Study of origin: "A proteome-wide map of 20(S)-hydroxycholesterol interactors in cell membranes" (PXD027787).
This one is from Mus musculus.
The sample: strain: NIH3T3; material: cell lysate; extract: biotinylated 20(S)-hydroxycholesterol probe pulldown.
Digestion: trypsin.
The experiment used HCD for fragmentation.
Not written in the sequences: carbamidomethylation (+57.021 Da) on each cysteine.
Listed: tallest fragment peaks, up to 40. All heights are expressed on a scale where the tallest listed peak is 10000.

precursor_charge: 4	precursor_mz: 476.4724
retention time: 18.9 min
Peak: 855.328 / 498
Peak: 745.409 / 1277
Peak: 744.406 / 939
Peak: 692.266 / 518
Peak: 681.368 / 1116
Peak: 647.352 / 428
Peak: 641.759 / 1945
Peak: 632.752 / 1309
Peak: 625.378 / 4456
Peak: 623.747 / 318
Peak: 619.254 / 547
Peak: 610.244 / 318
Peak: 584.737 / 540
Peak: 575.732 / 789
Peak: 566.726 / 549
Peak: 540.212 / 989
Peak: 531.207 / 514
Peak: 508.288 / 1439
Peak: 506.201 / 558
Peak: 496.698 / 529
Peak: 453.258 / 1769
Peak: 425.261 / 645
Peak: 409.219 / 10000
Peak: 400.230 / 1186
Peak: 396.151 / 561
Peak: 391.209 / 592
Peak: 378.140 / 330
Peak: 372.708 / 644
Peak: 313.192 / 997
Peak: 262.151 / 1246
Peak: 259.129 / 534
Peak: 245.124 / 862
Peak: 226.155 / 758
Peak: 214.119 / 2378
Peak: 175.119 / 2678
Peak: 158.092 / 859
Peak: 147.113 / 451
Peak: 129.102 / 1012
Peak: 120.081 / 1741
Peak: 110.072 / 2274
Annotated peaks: 110.072 immonium H; 120.081 immonium F; 158.092 y1-NH3; 175.119 y1; 245.124 y2-NH3; 262.151 y2; 378.140 b3-H2O; 391.209 y3-H2O; 396.151 b3; 409.219 y3; 496.698 b8-H2O^2+; 506.201 b4-H2O; 508.288 y4; 540.212 b9-H2O^2+; 575.732 b10-H2O^2+; 584.737 b10^2+; 632.752 b11-H2O^2+; 641.759 b11^2+; 692.266 b6-H2O; 855.328 b7-H2O
Peptide: EEHQDAYHSANLVFSR
Assignment confidence: 0.90
Modifications: none
Elemental formula: C82H119N25O28
Calculated mass: 1901.8656 Da
Mass error: -2.7 ppm
Cleavages seen: 7 of 15
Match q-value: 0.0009
Protein match: Alpha-2-macroglobulin (A2M, Q7SIH1)
Location: 439-454
Organism: Bos taurus
Neutral mass: 1901.860 Da